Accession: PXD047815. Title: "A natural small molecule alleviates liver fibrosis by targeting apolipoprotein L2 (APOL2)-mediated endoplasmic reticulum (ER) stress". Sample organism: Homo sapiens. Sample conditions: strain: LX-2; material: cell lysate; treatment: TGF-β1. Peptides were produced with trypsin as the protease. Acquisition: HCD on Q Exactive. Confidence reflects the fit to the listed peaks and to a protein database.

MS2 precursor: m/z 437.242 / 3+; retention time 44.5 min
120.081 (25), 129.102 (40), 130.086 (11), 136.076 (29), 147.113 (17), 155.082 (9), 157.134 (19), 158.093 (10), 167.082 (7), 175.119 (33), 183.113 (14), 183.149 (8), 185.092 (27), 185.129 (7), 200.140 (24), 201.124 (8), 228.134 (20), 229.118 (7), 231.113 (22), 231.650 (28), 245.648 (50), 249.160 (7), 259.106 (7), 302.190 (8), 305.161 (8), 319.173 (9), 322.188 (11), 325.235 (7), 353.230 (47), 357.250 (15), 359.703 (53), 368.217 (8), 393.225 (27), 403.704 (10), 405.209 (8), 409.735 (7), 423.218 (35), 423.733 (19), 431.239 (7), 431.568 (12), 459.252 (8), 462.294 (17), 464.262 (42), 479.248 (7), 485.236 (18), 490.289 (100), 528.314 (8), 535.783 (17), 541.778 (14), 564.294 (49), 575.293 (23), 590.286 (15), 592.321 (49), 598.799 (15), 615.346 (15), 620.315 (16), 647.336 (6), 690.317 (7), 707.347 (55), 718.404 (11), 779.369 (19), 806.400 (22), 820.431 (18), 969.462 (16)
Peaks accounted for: y1 +R = 175.119; y2 +F = 322.188; y3 +A = 393.225; y4 +A = 464.262; y5 +Q = 592.321; y6 +D = 707.347; y7 +L = 820.431; y8^2 +H = 479.248; b3 +RPV = 353.230; b4 +H = 490.289; b4^2 = 245.648; b5^2 +L = 302.190; b6 +D = 718.404; b6^2 = 359.703; b7^2 +Q = 423.733; b8^2 +A = 459.252; y1-17 = 158.093; y2-17 = 305.161; y5-17 = 575.293; y6-17 = 690.317; a3 = 325.235; a4 = 462.294; precursor-18^3 = 431.239; precursor-17^3 = 431.568; LD-28 internal = 201.124; LD internal = 229.118; immonium F = 120.081
Sequences that fit:
  RPVHLDQAAFR	high
PTMs: none | Elemental formula: C58H92N20O15 | Theoretical neutral mass: 1308.7051 Da | Share of listed intensity explained: 52% | Cleavages seen: 8 of 10 | Source protein: 5'-3' exoribonuclease 2 (XRN2, Q9H0D6) | Location: 806-816 | Species: Homo sapiens